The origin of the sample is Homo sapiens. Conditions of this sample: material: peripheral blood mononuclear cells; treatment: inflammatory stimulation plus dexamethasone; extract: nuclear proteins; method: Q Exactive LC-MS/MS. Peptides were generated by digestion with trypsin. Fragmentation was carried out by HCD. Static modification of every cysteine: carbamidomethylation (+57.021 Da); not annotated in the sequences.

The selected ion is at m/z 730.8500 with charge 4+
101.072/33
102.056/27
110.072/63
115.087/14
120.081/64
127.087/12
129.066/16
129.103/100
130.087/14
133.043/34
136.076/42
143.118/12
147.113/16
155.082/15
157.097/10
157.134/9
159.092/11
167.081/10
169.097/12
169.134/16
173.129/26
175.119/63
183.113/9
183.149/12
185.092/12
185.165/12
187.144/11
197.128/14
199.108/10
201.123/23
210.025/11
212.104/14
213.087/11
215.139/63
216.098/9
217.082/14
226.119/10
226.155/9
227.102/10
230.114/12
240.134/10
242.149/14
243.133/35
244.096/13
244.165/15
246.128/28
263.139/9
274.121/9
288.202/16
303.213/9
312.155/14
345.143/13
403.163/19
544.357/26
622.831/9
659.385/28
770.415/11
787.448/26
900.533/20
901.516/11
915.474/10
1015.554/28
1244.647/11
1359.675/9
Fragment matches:
101.072 → immonium Q
102.056 → immonium E
133.043 → immonium C(cam)
175.119 → y1
215.139 → a2
243.133 → b2
303.213 → y2
345.143 → internal DTQ
403.163 → b3
544.357 → y4
622.831 → y10^2
659.385 → y5
770.415 → y6-NH3
787.448 → y6
900.533 → y7
1015.554 → y8
1244.647 → y10
1359.675 → y11
Interpretation: IECLQ(+0.98)GDRDLCSLDTQDLQDQLKR
Chance of being right: 0.80
Other possibilities: IECLQGDRDLCSLDTQDLQDQLKR at M+1 (prob. 0.05)
A deamidated peptide is hard to tell from a heavier isotope of the unmodified one.
Protein match: TRAF3-interacting JNK-activating modulator (TRAF3IP3, Q9Y228)
Location: 378-401
Taxon: Homo sapiens
Precursor neutral mass: 2919.371 Da